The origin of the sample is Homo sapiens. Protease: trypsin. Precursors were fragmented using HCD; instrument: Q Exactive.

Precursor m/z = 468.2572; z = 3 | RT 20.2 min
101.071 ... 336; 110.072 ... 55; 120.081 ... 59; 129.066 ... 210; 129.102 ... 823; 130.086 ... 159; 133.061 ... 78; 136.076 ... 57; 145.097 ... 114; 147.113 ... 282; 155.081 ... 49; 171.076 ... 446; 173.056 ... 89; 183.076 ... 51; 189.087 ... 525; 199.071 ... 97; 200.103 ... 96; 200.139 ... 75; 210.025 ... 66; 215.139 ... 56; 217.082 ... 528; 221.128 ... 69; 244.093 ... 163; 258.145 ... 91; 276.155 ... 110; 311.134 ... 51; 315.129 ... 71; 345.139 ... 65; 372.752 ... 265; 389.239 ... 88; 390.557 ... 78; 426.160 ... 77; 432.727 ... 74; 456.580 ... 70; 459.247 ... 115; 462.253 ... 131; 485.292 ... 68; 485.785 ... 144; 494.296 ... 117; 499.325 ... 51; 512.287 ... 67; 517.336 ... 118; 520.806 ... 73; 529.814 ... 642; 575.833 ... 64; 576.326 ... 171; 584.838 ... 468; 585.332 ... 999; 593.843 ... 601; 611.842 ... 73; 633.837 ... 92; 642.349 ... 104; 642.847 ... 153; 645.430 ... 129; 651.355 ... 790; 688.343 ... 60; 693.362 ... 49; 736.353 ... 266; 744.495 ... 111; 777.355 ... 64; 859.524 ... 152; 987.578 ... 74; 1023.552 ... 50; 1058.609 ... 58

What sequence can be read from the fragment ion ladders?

The precursor is at m/z 468.2572, its charge is 3+, and its neutral mass is 1401.750 Da.

y series, read from the C-terminus, beginning at water plus a proton (19.018):
y1 147.113: +128.095 = K
y2 276.155: +129.042 = E
y3 389.239: +113.084 = L/I
y4 517.336: +128.097 = K
y5 645.430: +128.094 = K
y6 744.495: +99.065 = V
y7 859.524: +115.029 = D
y8 987.578: +128.054 = Q
Remaining mass between the last y ion and MH+: 415.18 = an open gap

Beginning at a proton (1.007), read the b ions from the N-terminus:
b2 217.082: +216.075 = a mass that would fit D + T, or E + S
b3 345.139: +128.057 = Q

Given the precursor mass, the b ion at 345.139 and the y ion at 987.578 break bonds that are 71.05 apart: A

So far the sequence reads {216.075}QAQDVKKLEK, with masses in place of the unread parts. Any L could be I.

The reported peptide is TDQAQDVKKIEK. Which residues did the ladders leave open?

216.075 = TD (calculated 216.075)
Total: 1401.746 Da calculated, 1401.750 Da from the precursor.

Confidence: 0.99
Peak identities: 585.332: y10-NH3²⁺, 129.102: y1-H2O, 651.355: y11²⁺, 529.814: y9²⁺, 593.843: y10²⁺, 217.082: b2, 189.087: a2, 584.838: y10-H2O²⁺, 101.071: imm Q, 147.113: y1, 372.752: y6²⁺, 244.093: internal DQ, 130.086: y1-NH3, 642.847: y11-NH3²⁺, 859.524: y7, 485.785: y8-NH3²⁺, 462.253: p-H2O³⁺, 645.430: y5, 517.336: y4, 494.296: y8²⁺, 744.495: y6, 276.155: y2, 642.349: y11-H2O²⁺, 199.071: b2-H2O, 200.103: internal QA, 258.145: y2-H2O, 389.239: y3, 987.578: y8, 520.806: y9-H2O²⁺, 315.129: internal DQA, 485.292: y8-H2O²⁺, 345.139: b3, 499.325: y4-H2O